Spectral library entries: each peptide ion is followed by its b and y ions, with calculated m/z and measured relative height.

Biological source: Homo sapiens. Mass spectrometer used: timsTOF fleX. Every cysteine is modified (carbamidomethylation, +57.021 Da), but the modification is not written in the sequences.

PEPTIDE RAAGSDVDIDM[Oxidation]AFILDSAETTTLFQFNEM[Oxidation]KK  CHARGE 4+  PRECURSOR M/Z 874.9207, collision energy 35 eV
386.683 43 b_8^2
443.225 44 b_9^2
443.236 46 b_5
500.738 50 b_10^2
558.263 31 b_6
574.256 43 b_11^2
609.775 43 b_12^2
651.332 47 y_10^2
657.331 36 b_7
665.329 31 y_5
683.309 40 b_13^2
739.851 48 b_14^2
772.358 31 b_8
796.393 46 b_15^2
812.397 24 y_6
816.901 33 y_13^2
852.419 21 y_14^2
885.442 25 b_9
895.935 22 y_15^2
897.422 34 b_17^2
953.449 46 y_16^2
1000.469 22 b_10
1009.991 58 y_17^2
1066.533 22 y_18^2
1087.524 33 y_8
1140.067 100 y_19^2
1147.505 19 b_11
1175.585 29 y_20^2
1218.542 19 b_12
1249.103 34 y_21^2
1301.656 6 y_10
1306.617 19 y_22^2
1365.610 17 b_13

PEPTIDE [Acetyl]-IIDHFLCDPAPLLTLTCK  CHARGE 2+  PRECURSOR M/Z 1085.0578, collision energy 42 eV
521.272 62 b_4
781.424 53 b_6
848.491 29 y_7
1224.572 100 b_10
1321.625 64 b_11

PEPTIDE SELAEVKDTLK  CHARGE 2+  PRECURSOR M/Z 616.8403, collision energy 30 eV
361.245 100 y_3
476.271 42 y_4
530.246 22 b_5
604.366 75 y_5
629.314 76 b_6
703.435 47 y_6
832.477 82 y_7
872.436 56 b_8
903.515 78 y_8
1016.599 98 y_9
1086.568 20 b_10